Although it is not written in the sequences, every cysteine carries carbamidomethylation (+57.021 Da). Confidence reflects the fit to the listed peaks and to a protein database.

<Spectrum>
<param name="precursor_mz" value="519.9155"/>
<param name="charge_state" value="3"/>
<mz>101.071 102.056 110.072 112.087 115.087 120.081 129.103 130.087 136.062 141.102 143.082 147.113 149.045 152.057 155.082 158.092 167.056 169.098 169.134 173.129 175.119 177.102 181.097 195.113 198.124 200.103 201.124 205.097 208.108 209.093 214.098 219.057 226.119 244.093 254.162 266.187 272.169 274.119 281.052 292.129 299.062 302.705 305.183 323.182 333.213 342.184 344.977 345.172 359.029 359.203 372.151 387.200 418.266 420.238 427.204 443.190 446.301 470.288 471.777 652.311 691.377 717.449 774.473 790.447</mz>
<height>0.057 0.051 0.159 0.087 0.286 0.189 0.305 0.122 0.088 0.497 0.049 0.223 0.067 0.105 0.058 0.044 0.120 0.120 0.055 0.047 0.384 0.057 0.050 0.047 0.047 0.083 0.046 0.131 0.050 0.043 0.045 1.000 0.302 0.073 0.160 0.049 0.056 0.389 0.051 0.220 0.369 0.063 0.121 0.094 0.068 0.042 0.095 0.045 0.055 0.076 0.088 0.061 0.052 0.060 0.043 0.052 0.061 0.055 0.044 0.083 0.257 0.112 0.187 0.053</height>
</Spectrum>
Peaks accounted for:
mz,ion
147.113,y_1+ +K
305.183,y_3+ +GT
418.266,y_4+ +L
200.103,b_2+ +AQ
443.190,b_4+ +NE
129.103,y_1-H2O+
130.087,y_1-NH3+
201.124,y_4-NH3++
691.377,y_7-H3PO4+
790.447,y_8-H3PO4+
652.311,b_6-H2O+
101.071,Q immonium
102.056,E immonium
120.081,F immonium
Proposed sequence: AQNEQVVGS(ph)FLGTK [99%]
Mods: phosphorylation on S9
Chemical formula: C64H105N18O25P
Error: +0.7 ppm
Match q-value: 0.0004
From protein: SPX domain-containing protein (NCU01745, Q1K5R9)
Position in protein: 525-538
Observed mass: 1556.725 Da
Residues whose order the peaks leave open: A1-Q2, N3-E4, Q5-F10, G12-T13

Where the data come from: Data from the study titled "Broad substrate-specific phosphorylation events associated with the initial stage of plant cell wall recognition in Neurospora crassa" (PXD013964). Sample species: Neurospora crassa. Proteins were subjected to digestion with trypsin. The mass spectrometer used for acquisition was Q Exactive.